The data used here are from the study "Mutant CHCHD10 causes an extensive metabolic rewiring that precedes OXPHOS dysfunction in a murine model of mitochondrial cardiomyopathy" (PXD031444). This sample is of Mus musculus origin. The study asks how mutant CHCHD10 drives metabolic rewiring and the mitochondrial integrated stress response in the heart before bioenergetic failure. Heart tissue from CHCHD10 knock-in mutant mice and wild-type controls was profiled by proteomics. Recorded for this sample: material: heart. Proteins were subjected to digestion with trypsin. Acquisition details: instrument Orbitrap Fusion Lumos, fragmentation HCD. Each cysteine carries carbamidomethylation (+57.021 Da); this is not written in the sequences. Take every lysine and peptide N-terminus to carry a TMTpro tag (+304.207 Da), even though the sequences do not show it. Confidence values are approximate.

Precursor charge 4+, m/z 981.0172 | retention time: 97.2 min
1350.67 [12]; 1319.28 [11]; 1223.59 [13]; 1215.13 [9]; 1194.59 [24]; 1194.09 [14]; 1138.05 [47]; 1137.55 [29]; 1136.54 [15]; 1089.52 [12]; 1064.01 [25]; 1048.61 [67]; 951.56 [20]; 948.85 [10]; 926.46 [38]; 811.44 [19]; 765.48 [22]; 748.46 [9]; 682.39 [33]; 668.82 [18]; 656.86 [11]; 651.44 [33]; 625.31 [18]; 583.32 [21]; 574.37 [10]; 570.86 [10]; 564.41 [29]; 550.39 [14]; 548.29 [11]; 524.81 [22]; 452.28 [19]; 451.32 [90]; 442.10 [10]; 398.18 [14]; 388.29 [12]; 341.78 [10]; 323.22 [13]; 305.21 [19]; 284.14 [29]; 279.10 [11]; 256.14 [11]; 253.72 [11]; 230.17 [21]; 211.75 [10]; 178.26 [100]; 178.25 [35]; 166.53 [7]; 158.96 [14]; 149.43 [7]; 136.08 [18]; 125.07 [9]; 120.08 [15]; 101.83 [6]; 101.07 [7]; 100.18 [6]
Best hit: FMVEDYDSSSKNDFIGQSTIPWNSLK (0.90)
Monoisotopic mass: 3920.0124 Da
Precursor mass error: +7.0 ppm
Share of listed intensity explained: 62%
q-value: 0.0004
Protein's organism: Mus musculus
Precursor neutral mass: 3920.040 Da
Residues whose order the peaks leave open: D7-D13, G16-I20
Explained peaks: {"imm(Q)": 101.07, "imm(F)": 120.08, "imm(Y)": 136.08, "PW-CO internal": 256.14, "DY internal": 279.10, "PW internal": 284.14, "intact tag": 305.21, "PWN internal": 398.18, "y1": 451.32, "b1": 452.28, "y6²⁺": 524.81, "y2": 564.41, "b2": 583.32, "y3": 651.44, "b3": 682.39, "y4-NH3": 748.46, "y4": 765.48, "b4": 811.44, "b5": 926.46, "y5": 951.56, "y6": 1048.61, "b13²⁺": 1064.01, "b6": 1089.52, "b14²⁺": 1137.55, "b14²⁺ isotope": 1138.05, "b15²⁺": 1194.09, "b15²⁺ isotope": 1194.59}